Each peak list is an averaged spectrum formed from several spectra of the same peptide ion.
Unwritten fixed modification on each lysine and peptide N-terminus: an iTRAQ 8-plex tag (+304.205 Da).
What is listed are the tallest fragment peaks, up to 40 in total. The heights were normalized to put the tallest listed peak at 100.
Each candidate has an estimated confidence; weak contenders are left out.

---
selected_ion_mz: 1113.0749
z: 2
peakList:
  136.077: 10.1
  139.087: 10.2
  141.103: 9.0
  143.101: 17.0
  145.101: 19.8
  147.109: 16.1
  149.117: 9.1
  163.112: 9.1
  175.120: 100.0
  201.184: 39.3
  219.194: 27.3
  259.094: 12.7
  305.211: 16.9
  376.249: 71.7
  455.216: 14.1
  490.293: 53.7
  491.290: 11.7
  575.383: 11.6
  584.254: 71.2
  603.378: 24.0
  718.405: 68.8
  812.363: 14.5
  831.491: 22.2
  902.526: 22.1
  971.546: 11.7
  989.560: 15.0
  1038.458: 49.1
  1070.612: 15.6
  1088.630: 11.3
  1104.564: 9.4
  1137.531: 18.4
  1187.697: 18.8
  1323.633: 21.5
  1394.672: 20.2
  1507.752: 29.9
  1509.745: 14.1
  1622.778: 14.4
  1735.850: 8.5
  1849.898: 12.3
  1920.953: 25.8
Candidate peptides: {"ANLDLASVVPELDMYDR": "99%"}
Modified residues: only the fixed ones; Chemical formula: C90[13C]7H157N24[15N]O32S; Share of listed intensity explained: 79%; Species: Escherichia coli; Order not fixed by the main ion series: P10-E11, L12-D13, M14-D16
Peak identities: immonium Y at 136.077 | y1 at 175.120 | tag ion at 305.211 | b1 at 376.249 | internal PELD at 455.216 | b2 at 490.293 | b2 13C at 491.290 | a3 at 575.383 | y4 at 584.254 | b3 at 603.378 | b4 at 718.405 | y6 at 812.363 | b5 at 831.491 | b6 at 902.526 | b7-H2O at 971.546 | b7 at 989.560 | y8 at 1038.458 | b8-H2O at 1070.612 | b8 at 1088.630 | prec-NH3^2+ at 1104.564 | y9 at 1137.531 | b9 at 1187.697 | y11 at 1323.633 | y12 at 1394.672 | y13 at 1507.752 | y14 at 1622.778 | y15 at 1735.850 | y16 at 1849.898

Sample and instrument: The sample material stems from Escherichia coli. The technique used to fragment the peptides was HCD.